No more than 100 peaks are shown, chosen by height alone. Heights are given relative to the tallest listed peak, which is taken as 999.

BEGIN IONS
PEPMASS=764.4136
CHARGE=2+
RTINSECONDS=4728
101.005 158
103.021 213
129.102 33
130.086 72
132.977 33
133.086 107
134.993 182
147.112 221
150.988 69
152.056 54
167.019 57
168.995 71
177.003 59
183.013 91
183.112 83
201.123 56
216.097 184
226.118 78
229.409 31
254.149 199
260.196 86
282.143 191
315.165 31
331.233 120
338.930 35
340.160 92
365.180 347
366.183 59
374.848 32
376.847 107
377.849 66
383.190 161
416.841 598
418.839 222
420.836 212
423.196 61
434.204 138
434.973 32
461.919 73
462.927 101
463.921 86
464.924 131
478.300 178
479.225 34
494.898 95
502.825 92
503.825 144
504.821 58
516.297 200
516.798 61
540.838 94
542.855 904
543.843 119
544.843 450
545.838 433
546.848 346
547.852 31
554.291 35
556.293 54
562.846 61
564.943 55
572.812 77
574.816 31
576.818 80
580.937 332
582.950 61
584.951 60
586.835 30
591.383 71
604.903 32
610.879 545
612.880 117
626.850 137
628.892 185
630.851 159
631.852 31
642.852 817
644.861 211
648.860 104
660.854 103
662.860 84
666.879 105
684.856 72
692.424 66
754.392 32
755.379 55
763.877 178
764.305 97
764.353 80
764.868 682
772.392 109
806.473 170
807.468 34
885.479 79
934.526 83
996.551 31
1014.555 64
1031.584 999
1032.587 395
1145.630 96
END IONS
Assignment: [Gln->pyro-Glu]-QAVTNPQNTLFAIK
Probability correct: 99%
PTMs: cyclisation to pyroglutamate on the N-terminus
Error: +2.2 ppm
Share of listed intensity explained: 27%
Bond coverage: 11 of 13
Protein match: Chaperone protein DnaK (dnaK, O34241)
Position in protein: 56-69
Taxon: Vibrio cholerae
Identified fragments:
y9	1031.584
y9 iso1	1032.587
b4-H2O	365.180
y1	147.112
y9^2+	516.297
a3	254.149
b3	282.143
y4	478.300
y7	806.473
b4	383.190
y3	331.233
y10	1145.630
int(NPQ)	340.160
y2	260.196
y8	934.526
y1-NH3	130.086
y5	591.383
y6	692.424
y9-NH3	1014.555
y9^2+ iso1	516.798
b4-H2O iso1	366.183
int(PQNTL)	554.291
b5-H2O	479.225
y1-H2O	129.102
int(VTN)	315.165

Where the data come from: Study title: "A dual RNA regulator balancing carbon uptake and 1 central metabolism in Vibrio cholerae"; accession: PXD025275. The specimen is from Vibrio cholerae O1 biovar El Tor str. N16961. The sample: material: cell lysate immunoprecipitate; genotype: wild type with empty vector control; treatment: anti-FLAG pull-down; medium: LB; time: mid-log phase. Peptides were generated by digestion with trypsin. Fragmentation by HCD; spectra measured on Q Exactive Plus.